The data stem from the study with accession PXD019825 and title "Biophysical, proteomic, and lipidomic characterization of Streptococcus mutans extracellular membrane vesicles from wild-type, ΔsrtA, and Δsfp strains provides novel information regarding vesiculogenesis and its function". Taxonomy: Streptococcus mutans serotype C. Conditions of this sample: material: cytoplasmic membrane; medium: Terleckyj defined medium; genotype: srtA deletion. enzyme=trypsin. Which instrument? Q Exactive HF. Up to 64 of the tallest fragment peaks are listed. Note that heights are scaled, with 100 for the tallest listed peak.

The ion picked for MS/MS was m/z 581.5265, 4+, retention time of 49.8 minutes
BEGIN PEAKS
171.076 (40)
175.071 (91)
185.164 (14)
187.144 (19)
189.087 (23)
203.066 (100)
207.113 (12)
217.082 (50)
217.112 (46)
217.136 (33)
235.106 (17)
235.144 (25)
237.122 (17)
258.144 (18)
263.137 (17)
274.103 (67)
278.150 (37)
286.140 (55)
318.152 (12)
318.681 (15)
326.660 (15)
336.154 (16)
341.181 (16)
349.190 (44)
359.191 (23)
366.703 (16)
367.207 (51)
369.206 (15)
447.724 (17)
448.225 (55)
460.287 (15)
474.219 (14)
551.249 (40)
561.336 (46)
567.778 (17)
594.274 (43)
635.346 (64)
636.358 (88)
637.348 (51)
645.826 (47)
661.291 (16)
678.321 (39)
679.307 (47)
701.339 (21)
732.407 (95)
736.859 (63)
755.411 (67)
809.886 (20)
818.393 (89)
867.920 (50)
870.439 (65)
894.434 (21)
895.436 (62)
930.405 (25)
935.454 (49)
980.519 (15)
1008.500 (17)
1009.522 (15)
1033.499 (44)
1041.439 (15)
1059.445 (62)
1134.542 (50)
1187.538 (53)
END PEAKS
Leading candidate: SDTDGLVYATIKENHQSDAMK [confident, 99%]
Monoisotopic mass: 2322.0798 Da | Precursor error: -1.2 ppm | Bonds covered: 12 of 20 | From protein: DUF4391 domain-containing protein (IGS65_002690, A0AAX1K4G0) | Species: Streptococcus mutans | Precursor neutral mass: 2322.077 Da | Order taken from the database: S1-D2, T3-L6, T10-I11, N14-H15, S17-D18, M20-K21
Peak identities: 203.07 b2; 175.07 a2; 818.39 y14(2+); 274.10 int. TDG; 736.86 y13(2+); 1059.45 y9; 286.14 int. DGL; 1187.54 y10; 867.92 y15(2+); 679.31 y6; 349.19 y3; 594.27 y10(2+); 551.25 y5; 278.15 y2; 930.41 y8; 701.34 y12(2+); 809.89 y14-NH3(2+); 336.15 int. YAT; 661.29 y6-H2O; 1041.44 y9-H2O